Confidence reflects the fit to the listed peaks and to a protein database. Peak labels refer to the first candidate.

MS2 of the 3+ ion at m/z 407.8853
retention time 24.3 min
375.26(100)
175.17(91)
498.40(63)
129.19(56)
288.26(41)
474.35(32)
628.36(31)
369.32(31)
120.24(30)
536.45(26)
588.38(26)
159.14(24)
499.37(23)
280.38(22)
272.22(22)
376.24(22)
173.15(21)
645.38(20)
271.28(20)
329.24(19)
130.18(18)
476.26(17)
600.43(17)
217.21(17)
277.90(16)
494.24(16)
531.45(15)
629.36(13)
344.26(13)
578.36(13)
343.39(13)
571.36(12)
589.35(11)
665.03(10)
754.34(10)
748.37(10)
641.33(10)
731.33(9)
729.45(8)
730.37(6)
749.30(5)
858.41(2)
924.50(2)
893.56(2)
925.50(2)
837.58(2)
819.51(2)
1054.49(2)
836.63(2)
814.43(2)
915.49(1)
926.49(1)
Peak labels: 175.17 (y1) | 288.26 (y2) | 375.26 (y3) | 474.35 (y4) | 588.38 (y5) | 645.38 (y6) | 893.56 (y8) | 329.24 (b3) | 476.26 (b4) | 748.37 (b7) | 271.28 (y2-NH3) | 571.36 (y5-NH3) | 628.36 (y6-NH3) | 729.45 (y7-NH3) | 280.38 (b5-H2O++) | 731.33 (b7-NH3) | 120.24 (imm F) | 376.24 (y3 13C) | 589.35 (y5 13C) | 629.36 (y6-NH3 13C) | 749.30 (b7 13C)
Candidate: KCPFTGNVSIR
Reliability: firm
Runners-up: n/a
Intensity explained: 54%; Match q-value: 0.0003; Observed mass: 1220.634 Da; Order taken from the database: K1-P3

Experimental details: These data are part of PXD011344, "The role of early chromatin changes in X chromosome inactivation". Sample organism: Mus musculus. Recorded for this sample: strain: TX1072 female embryonic stem cell line or derived clone; material: embryonic stem cell nuclear extract; extract: anti-FLAG immunoprecipitation, on-bead digest. For digestion, trypsin was used. Fragment spectra were generated by HCD and measured on Orbitrap Fusion. Fragment tolerance: 0.5 m/z.